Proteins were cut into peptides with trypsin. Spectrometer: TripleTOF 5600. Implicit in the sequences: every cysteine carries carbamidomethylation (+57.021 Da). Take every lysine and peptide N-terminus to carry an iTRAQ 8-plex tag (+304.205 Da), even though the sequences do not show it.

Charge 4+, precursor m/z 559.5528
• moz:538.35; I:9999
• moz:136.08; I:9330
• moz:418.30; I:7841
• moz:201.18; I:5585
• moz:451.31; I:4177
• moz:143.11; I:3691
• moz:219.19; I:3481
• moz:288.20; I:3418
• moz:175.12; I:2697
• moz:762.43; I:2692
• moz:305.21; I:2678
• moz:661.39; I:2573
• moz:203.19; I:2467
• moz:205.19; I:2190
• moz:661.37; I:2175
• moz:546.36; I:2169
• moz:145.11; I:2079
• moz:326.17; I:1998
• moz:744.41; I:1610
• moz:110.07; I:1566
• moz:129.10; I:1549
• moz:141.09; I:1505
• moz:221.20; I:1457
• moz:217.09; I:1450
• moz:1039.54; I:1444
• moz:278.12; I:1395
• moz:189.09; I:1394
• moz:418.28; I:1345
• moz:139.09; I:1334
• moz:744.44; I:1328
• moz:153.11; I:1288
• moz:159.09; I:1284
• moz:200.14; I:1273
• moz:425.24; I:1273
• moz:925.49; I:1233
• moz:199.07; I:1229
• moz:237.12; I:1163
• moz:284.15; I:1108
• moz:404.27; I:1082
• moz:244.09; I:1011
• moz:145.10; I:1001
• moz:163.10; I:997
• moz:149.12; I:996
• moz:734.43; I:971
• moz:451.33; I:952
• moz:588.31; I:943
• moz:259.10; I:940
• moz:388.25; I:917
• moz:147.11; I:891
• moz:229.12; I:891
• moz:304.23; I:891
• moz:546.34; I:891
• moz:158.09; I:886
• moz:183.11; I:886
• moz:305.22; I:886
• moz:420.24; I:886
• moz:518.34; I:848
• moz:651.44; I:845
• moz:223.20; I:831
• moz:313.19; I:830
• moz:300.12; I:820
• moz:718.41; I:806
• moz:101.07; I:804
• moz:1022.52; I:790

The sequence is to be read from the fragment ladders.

The neutral mass of the precursor (m/z 559.5528, 4+) is 2234.182 Da.

y ladder, read from the C-terminal end, beginning with water plus a proton (19.018):
y1 451.31: +432.29 = K(+304.21)
y2 538.35: +87.04 = S
y3 651.44: +113.09 = L/I
Gap between the last y ion and the whole peptide (MH+): 1583.75 = a gap (residues unknown)

Reading from the N-terminal end, the b series starts at a proton (1.007):
b1 418.30: +417.29 = L/I with the terminal +304.21
b2 546.36: +128.06 = Q
b3 661.39: +115.03 = D
b4 762.43: +101.04 = T
b5 925.49: +163.06 = Y
b6 1039.54: +114.05 = N

Between the cleavages of b 1039.54 and y 651.44, by the precursor mass: 545.22 = a gap (residues unknown)

Combined: LQDTYN[gap 545.22]LSK. These steps give only the mass of each gap. Any L could be I.

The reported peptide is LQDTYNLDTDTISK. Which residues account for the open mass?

Gap 545.22 -> LDTDT (545.233)
Whole peptide: calculated 2234.189 Da, measured 2234.182.

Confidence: 99%
What each peak is:
| m/z | ion |
|---|---|
| 136.08 | imm. Y |
| 418.30 | b(1) |
| 451.31 | y(1) |
| 538.35 | y(2) |
| 546.36 | b(2) |
| 651.44 | y(3) |
| 661.39 | b(3) |
| 744.41 | b(4)-H2O |
| 762.43 | b(4) |
| 925.49 | b(5) |
| 1022.52 | b(6)-NH3 |
| 1039.54 | b(6) |